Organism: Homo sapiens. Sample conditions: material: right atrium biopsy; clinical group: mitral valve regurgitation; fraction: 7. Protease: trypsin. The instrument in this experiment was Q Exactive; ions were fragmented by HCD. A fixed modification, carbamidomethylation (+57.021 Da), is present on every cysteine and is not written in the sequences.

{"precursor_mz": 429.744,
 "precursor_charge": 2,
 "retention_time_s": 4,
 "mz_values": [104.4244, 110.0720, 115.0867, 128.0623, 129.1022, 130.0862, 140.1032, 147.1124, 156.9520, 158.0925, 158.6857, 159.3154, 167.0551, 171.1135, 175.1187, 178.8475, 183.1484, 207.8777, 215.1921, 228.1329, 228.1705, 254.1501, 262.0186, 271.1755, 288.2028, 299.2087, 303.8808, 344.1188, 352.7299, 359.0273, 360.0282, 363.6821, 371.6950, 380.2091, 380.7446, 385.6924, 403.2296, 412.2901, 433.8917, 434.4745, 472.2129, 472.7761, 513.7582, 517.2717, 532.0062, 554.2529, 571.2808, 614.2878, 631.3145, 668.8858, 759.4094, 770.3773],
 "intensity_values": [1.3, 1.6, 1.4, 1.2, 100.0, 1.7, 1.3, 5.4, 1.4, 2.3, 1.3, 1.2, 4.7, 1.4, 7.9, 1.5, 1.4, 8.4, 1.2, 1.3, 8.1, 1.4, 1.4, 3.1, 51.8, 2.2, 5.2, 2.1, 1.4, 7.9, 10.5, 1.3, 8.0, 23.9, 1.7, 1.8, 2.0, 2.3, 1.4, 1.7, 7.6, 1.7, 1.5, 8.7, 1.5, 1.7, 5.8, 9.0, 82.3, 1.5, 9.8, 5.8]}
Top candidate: VKNNDLR
Posterior probability: 99%
Modifications: none
Formula: C35H63N13O12
Monoisotopic mass: 857.4719 Da
Cleavages seen: 6 of 6
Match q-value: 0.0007
Protein: Ribosome-binding protein 1 (RRBP1, Q9P2E9)
Protein positions: 1015-1021
Protein's organism: Homo sapiens
Peak assignments:
mz,ion
158.0925,y1-NH3
175.1187,y1
228.1705,b2
271.1755,y2-NH3
288.2028,y2
344.1188,NND internal
371.6950,y6-NH3^2
380.2091,y6^2
403.2296,y3
472.2129,KNND internal
517.2717,y4
554.2529,b5-NH3
571.2808,b5
614.2878,y5-NH3
631.3145,y5
759.4094,y6